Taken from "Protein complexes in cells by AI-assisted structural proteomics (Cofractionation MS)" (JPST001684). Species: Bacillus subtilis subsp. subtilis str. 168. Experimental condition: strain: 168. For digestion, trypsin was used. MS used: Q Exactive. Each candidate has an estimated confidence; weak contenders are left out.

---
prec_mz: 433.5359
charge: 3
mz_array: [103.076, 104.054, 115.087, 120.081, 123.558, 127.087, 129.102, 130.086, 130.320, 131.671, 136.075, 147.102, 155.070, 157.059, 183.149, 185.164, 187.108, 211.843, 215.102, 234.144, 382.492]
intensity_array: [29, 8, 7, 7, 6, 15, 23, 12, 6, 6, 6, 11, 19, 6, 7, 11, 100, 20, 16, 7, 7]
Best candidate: KEGM[Oxidation]YVDSPEK (60%)
Peak labels: 104.054 -> Imm-M | 129.102 -> y1-H2O | 130.086 -> y1-NH3 | 136.075 -> Imm-Y | 187.108 -> y3(2+)